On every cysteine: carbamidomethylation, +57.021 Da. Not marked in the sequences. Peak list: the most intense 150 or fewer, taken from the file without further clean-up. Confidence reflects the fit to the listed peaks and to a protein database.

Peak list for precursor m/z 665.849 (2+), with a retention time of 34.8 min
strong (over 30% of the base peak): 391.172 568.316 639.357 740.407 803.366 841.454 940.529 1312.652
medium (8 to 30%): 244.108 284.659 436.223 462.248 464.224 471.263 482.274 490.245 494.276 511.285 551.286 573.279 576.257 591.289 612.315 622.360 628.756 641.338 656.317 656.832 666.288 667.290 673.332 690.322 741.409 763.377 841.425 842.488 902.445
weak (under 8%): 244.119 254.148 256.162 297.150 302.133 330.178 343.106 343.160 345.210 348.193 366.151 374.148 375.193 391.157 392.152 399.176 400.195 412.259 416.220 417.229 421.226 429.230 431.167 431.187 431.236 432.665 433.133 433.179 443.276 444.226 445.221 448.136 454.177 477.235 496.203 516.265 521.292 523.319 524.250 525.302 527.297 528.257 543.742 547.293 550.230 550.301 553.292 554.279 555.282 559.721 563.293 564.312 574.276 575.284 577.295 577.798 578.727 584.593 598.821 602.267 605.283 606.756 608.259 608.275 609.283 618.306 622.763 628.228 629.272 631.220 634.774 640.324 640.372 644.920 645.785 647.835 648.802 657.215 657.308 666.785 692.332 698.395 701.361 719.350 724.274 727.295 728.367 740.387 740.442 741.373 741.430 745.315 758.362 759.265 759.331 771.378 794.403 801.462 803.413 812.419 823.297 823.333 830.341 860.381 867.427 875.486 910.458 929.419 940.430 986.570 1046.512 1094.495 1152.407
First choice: WGFVTTAPPAQR
Probability: 0.99
Other contenders: none in contention
Backbone bonds with an ion: 7 of 11
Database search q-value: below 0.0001
From protein: DNA ligase (ligA, B8H5Y7)
Residues: 260-271
Protein's organism: Caulobacter vibrioides
Measured neutral mass: 1329.683 Da
Cleavage: one end was not made by the enzyme
Residues whose order the peaks leave open: W1-G2, P9-R12
What each peak is: 244.108 b2, 330.178 int(FVT-H2O), 348.193 int(FVT), 391.172 b3, 421.226 y8 2+, 462.248 y9-NH3 2+, 471.263 y4, 490.245 b4, 551.286 y5-NH3, 563.293 a5, 568.316 y5, 573.279 b5-H2O, 591.289 b5, 639.357 y6, 656.832 precursor-H2O 2+, 692.332 b6, 740.407 y7, 741.409 y7 isotope, 763.377 b7, 841.454 y8, 940.529 y9

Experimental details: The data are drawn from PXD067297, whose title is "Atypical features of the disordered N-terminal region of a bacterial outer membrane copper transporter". Species: Caulobacter vibrioides NA1000. Conditions of this sample: strain: NA1000; medium: PYE. Proteins were subjected to digestion with trypsin. Source instrument: timsTOF Pro.